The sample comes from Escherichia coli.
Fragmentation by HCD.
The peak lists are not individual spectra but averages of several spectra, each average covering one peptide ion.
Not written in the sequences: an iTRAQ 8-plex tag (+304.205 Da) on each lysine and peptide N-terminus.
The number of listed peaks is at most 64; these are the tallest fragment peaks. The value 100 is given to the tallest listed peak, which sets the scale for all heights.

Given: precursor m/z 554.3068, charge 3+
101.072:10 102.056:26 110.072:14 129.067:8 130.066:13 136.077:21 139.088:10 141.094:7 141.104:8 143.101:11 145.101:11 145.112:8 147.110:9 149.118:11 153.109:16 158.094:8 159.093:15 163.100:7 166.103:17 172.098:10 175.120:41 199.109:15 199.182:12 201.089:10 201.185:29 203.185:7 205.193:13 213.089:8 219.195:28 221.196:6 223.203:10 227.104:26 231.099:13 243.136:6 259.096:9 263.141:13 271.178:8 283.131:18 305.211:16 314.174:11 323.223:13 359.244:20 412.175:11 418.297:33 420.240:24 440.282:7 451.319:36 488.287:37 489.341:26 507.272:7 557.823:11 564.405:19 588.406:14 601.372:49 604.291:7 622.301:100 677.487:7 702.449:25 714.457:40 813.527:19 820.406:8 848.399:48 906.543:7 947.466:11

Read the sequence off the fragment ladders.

Precursor at m/z 554.3068 and 3+, hence neutral mass 1659.899 Da.

y series | from C-terminus | start H2O + H+ (19.018):
y1 175.120: +156.102 = R
y3 359.244: +184.124 = maybe A + L/I; order not shown
y4 488.287: +129.043 = E
y5 601.372: +113.085 = L/I
y6 714.457: +113.085 = L/I
y7 813.527: +99.070 = V
Spacing between the final y ion and MH+: 847.38 = an unresolved gap

Take a proton (1.007) as the start and read the b series from the N-terminus:
b1 420.240: +419.233 = D with the terminal +304.21
b2 507.272: +87.032 = S
b3 622.301: +115.029 = D
b5 848.399: +226.098 = maybe E + P; order not shown
b6 947.466: +99.067 = V

Reading, N- to C-terminus: DSD<226.098>VLLE<184.124>R (unresolved stretches are given as masses). I and L are not distinguished.

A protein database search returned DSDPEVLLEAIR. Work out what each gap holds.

226.098 Da is PE, whose residues add up to 226.095.
184.124 Da is AI, whose residues add up to 184.121.
The whole peptide comes to 1659.899 Da, against 1659.899 measured.

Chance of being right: 99%
Matched peaks: 175.12 [y1], 359.24 [y3], 488.29 [y4], 601.37 [y5], 714.46 [y6], 813.53 [y7], 420.24 [b1], 507.27 [b2], 622.30 [b3], 848.40 [b5], 947.47 [b6], 158.09 [y1-17], 271.18 [y2-17], 604.29 [b3-18], 820.41 [a5], 314.17 [int. LEA], 102.06 [immonium E], 305.21 [cleaved tag]